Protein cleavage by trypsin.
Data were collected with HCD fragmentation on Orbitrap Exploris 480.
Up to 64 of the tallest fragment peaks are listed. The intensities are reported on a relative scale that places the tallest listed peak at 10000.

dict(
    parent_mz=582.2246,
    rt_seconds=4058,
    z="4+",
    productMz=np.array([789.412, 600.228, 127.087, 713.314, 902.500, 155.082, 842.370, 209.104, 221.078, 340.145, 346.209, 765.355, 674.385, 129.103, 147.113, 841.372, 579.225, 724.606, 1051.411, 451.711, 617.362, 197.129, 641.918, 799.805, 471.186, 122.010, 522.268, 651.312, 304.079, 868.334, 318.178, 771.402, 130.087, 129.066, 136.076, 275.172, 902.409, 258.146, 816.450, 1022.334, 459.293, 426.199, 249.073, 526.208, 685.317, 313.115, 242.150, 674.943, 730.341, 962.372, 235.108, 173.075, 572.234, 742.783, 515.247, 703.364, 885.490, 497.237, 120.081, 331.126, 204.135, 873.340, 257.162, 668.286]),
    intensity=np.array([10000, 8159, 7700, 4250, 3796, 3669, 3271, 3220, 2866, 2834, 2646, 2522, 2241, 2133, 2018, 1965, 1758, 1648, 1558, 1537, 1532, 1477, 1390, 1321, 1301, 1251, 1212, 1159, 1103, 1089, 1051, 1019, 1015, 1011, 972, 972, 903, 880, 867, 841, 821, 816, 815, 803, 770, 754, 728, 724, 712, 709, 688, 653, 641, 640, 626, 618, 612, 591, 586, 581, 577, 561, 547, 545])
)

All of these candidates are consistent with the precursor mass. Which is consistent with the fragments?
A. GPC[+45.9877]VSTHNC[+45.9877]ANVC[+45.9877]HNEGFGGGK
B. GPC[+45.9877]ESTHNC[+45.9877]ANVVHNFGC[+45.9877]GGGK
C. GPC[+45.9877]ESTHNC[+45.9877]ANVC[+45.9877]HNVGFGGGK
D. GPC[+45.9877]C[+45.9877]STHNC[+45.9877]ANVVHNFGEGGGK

The answer is A. b and y ion matches: 21 for A, 7 for B, 8 for C and 11 for D.

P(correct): 0.99
Annotated peaks: Imm-F = 120.08; a2 = 127.09; y1-H2O = 129.10; y1-NH3 = 130.09; y1 = 147.11; b2 = 155.08; y2 = 204.14; b3 = 304.08; y4 = 318.18; y9^2+ = 451.71; y6 = 522.27; y10^2+ = 526.21; y16^3+ = 579.23; y18^3+ = 641.92; y7 = 651.31; y13^2+ = 668.29; y19^3+ = 674.94; y20^3+ = 724.61; y14^2+ = 742.78; y8 = 765.36; y15^2+ = 799.81; y16^2+ = 868.33; y9 = 902.41; y18^2+ = 962.37; y10 = 1051.41